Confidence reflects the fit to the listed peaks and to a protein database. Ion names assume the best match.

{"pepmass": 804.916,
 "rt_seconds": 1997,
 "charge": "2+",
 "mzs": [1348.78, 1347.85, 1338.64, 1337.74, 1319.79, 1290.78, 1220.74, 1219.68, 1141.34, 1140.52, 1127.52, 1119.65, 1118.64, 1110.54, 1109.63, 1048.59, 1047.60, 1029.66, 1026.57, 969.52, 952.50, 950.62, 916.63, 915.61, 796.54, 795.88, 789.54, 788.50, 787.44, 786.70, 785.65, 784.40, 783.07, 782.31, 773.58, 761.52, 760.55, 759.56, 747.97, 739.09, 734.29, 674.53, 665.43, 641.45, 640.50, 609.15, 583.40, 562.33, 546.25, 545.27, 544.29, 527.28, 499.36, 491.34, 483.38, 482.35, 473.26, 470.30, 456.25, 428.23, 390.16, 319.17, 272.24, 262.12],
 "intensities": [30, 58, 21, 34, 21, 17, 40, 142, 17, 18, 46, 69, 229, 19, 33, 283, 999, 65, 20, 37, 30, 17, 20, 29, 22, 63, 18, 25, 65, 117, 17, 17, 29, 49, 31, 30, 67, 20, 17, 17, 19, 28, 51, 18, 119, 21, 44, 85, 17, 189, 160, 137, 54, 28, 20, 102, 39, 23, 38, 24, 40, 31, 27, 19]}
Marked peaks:
y2+ +PR	272.24
y4+ +PL	482.35
y5+ +T	583.40
y6+ +G	640.50
y9+ +PFY	1047.60
y10+ +A	1118.64
y11+ +T	1219.68
y13+ +GA	1347.85
y13++	674.53
b2+ +(+57.02)-GF	262.12
b3+ +G	319.17
b4+ +A	390.16
b5+ +T	491.34
b6+ +A	562.33
b9+ +PFY	969.52
b10+ +G	1026.57
b11+ +T	1127.52
b13+ +PL	1337.74
y9-H2O+	1029.66
y13-H2O++	665.43
b5-H2O+	473.26
b6-H2O+	544.29
b6-NH3+	545.27
b9-NH3+	952.50
b11-H2O+	1109.63
b13-H2O+	1319.79
y4+ 13C	483.38
b6-NH3+ 13C	546.25
y9+ 13C	1048.59
y10+ 13C	1119.65
y11+ 13C	1220.74
b13+ 13C	1338.64
y13+ 13C	1348.78
Proposed peptides:
1. (+57.02)-GFGATAPFYGTPLPR 0.80

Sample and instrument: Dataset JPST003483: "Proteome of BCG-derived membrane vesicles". Origin (species): Mycobacterium tuberculosis variant bovis BCG. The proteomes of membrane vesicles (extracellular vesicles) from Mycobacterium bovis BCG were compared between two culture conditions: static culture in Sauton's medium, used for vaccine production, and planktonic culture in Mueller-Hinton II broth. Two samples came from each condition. Protease for the digest: trypsin. The instrument in this experiment was LTQ Orbitrap Velos Pro. The fragment scans are low resolution (about ±0.5 m/z).